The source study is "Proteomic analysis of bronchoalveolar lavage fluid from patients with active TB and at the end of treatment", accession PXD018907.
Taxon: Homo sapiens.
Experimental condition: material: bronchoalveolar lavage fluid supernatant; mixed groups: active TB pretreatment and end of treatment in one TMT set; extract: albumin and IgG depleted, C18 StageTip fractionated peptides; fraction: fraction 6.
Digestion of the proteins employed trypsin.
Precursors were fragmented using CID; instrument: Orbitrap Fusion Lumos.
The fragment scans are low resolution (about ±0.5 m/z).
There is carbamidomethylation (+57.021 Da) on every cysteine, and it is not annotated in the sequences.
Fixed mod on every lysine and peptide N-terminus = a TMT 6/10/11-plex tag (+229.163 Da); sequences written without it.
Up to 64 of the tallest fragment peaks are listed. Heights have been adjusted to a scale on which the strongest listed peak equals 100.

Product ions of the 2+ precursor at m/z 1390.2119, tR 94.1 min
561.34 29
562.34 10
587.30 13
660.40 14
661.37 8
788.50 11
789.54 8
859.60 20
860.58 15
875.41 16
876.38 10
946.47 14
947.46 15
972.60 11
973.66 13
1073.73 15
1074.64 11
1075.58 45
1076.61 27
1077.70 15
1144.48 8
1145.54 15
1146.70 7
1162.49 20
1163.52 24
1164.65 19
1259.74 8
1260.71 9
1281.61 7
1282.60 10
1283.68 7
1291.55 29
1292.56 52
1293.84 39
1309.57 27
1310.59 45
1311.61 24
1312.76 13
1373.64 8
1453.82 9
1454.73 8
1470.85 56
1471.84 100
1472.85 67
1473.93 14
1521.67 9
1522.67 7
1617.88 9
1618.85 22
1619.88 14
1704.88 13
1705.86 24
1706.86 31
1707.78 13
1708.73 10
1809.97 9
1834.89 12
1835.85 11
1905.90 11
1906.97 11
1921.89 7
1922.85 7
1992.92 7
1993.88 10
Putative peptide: DIECQAESFPNWTLAQVGQK (99%)
Modifications: only the fixed ones | Elemental formula: C117[13C]8H193N29[15N]2O38S | Calculated monoisotopic mass: 2778.4053 Da | Mass error: +1.4 ppm | Explained intensity: 48% | Backbone bonds with an ion: 14 of 19 | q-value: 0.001 | From protein: Mucin-5B (MUC5B, Q9HC84) | Neutral mass: 2778.409 Da
Matched peaks:
561.34 y3
660.40 y4
788.50 y5
859.60 y6
972.60 y7
1073.73 y8
1259.74 y9
1373.64 y10
1470.85 y11
1617.88 y12
1704.88 y13
587.30 b3
875.41 b5
946.47 b6
1075.58 b7
1162.49 b8
1309.57 b9
1706.86 b12
1453.82 y11-NH3
1144.48 b8-H2O
1145.54 b8-NH3
1291.55 b9-H2O
1292.56 b9-NH3
1281.61 a9
562.34 y3 M+1
661.37 y4 M+1
876.38 b5 M+1
1074.64 y8 M+1
1076.61 b7 M+1
1146.70 b8-NH3 M+1
1454.73 y11-NH3 M+1
1707.78 b12 M+1